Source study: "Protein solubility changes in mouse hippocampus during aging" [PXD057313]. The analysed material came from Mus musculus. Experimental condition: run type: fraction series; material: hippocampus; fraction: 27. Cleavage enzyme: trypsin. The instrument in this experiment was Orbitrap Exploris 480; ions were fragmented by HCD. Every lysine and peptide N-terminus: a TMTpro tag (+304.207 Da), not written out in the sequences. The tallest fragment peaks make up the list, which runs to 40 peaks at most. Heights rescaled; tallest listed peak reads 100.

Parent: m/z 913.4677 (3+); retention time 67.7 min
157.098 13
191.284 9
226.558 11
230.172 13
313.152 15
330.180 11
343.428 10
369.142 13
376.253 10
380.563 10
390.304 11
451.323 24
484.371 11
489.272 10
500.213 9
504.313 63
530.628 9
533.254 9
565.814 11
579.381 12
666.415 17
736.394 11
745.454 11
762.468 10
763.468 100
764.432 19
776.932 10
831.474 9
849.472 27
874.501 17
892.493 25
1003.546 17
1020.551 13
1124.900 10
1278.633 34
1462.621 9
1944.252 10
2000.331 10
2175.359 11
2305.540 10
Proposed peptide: AQPYQQEEPSQQQEPSQK
Assignment confidence: 90%
Calculated mass: 2737.3804 Da; Precursor mass error: +0.3 ppm; Matched intensity: 58%; Bonds covered: 10 of 17; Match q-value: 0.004; Protein's organism: Mus musculus; Precursor neutral mass: 2737.381 Da; Stretches of unproven order: P3-Y4, P9-E14
Ion assignments:
157.098 13 ?
191.284 9 ?
226.558 11 ?
230.172 13 ?
313.152 15 int. PSQ
330.180 11 ?
343.428 10 ?
369.142 13 ?
376.253 10 b1
380.563 10 ?
390.304 11 ?
451.323 24 y1
484.371 11 ?
489.272 10 ?
500.213 9 ?
504.313 63 b2
530.628 9 ?
533.254 9 ?
565.814 11 y7-H2O++
579.381 12 y2
666.415 17 y3
736.394 11 ?
745.454 11 y4-H2O
762.468 10 ?
763.468 100 y4
764.432 19 b4
776.932 10 ?
831.474 9 ?
849.472 27 ?
874.501 17 y5-H2O
892.493 25 b5
1003.546 17 y6-NH3
1020.551 13 b6
1124.900 10 ?
1278.633 34 b8
1462.621 9 ?
1944.252 10 ?
2000.331 10 ?
2175.359 11 ?
2305.540 10 ?